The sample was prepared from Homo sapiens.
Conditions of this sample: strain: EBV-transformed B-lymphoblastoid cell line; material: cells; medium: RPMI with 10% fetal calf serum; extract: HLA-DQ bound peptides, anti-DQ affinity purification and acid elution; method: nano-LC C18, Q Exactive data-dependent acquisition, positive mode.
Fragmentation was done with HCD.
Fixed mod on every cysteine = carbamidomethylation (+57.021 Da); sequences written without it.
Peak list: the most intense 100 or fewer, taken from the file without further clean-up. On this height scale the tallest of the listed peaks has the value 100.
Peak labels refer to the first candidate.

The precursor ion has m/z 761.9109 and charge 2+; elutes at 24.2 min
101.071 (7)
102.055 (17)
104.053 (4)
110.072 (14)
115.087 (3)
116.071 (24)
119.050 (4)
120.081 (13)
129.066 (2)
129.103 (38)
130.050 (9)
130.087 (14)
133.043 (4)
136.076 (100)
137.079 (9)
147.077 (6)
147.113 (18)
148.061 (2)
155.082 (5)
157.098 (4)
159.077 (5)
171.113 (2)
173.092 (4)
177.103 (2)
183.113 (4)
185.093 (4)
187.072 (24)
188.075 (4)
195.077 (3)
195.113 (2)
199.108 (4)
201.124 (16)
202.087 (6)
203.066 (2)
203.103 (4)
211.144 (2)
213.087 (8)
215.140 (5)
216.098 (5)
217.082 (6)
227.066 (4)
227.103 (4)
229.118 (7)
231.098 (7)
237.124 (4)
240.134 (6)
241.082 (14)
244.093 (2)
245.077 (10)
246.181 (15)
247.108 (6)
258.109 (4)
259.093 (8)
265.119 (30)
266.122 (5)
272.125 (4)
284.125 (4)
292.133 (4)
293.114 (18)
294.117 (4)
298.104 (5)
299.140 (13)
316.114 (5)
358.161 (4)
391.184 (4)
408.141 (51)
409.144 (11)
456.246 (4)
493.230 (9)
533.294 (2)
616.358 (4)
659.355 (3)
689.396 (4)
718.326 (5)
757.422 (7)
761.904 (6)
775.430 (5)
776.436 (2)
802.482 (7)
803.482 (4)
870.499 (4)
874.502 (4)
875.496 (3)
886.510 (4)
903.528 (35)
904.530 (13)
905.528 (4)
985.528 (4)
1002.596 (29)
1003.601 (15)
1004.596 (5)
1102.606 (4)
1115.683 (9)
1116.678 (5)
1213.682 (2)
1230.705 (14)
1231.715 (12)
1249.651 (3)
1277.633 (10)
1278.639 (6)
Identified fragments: 147.11 y1, 246.18 y2, 533.29 y5, 689.40 y6, 802.48 y7, 903.53 y8, 1002.60 y9, 1115.68 y10, 1230.71 y11, 293.11 b2, 408.14 b3, 1277.63 b11, 129.10 y1-H2O, 130.09 y1-NH3, 1213.68 y11-NH3, 265.12 a2, 1249.65 a11, 159.08 internal-TG, 183.11 internal-VT-H2O, 187.07 internal-GE, 201.12 internal-VT, 215.14 internal-TL, 217.08 internal-ED-CO, 227.07 internal-ED-H2O, 229.12 internal-DI, 245.08 internal-ED, 358.16 internal-EDI, 102.06 imm. E, 136.08 imm. Y, 137.08 imm. Y isotope, 188.08 internal-GE isotope, 266.12 a2 isotope, 294.12 b2 isotope, 409.14 b3 isotope, 803.48 y7 isotope, 904.53 y8 isotope, 905.53 y8 2nd isotope, 1003.60 y9 isotope, 1004.60 y9 2nd isotope, 1116.68 y10 isotope, 1231.72 y11 isotope, 1278.64 b11 isotope
Hits:
* YEDIVTLRTGEVK: 0.99
PTMs: none | Elemental formula: C67H111N17O23 | Calculated mass: 1521.8039 Da | Precursor error: +2.2 ppm | Intensity explained: 66% | Backbone bonds with an ion: 9 of 12 | Organism: Homo sapiens | Residues whose order the peaks leave open: Y1-E2, T9-E11